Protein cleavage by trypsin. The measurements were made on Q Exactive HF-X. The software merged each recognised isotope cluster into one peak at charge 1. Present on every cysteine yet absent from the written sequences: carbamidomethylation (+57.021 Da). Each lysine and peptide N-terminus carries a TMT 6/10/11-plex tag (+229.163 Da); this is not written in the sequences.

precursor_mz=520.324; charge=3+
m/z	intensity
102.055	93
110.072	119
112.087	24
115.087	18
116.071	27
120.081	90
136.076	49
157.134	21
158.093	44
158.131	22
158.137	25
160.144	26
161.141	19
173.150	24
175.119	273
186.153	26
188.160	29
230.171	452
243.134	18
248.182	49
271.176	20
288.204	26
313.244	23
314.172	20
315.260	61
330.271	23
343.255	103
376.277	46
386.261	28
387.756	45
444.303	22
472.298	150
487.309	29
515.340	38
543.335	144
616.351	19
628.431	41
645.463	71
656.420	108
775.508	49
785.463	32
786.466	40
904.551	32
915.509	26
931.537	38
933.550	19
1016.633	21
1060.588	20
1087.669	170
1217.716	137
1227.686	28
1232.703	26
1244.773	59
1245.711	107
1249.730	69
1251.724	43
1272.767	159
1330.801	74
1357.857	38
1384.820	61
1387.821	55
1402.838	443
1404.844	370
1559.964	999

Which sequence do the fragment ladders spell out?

Precursor neutral mass is 1557.950 Da (m/z 520.324, charge state 3+).

y series read C-terminus first; origin at water plus a proton (19.018):
y1 175.119: +156.101 = R
y2 288.204: +113.085 = L/I
y3 645.463: +357.259 = K(+229.16)
y(n) 1016.633: +371.170 = residues left unassigned
y(n) 1087.669: +71.036 = A
Subtract the last y ion from the whole peptide (MH+): 471.29 = a gap that could be E + L/I, after taking off the terminal +229.16

b ions: N-terminus first, starting mass one proton (1.007):
b1 343.255: +342.248 = L/I with the terminal +229.16
b2 472.298: +129.043 = E
b3 543.335: +71.037 = A
b4 656.420: +113.085 = L/I
b5 785.463: +129.043 = E

Given the precursor mass, the b ion at 785.463 and the y ion at 645.463 break bonds that are 129.04 apart: E

The peptide LEALEEKIR is the match, with a theoretical mass of 1557.950 Da. Note that the steps do not separate L from I.

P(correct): 99%
Peak identities: 102.055 = imm E, 112.087 = imm R-NH3, 158.093 = y1-NH3, 175.119 = y1, 230.171 = whole tag, 271.176 = y2-NH3, 288.204 = y2, 314.172 = internal EAL, 315.260 = a1, 343.255 = b1, 387.756 = y4++, 444.303 = a2, 472.298 = b2, 515.340 = a3, 543.335 = b3, 616.351 = internal EEK, 628.431 = y3-NH3, 645.463 = y3, 656.420 = b4, 785.463 = b5, 1016.633 = y6, 1087.669 = y7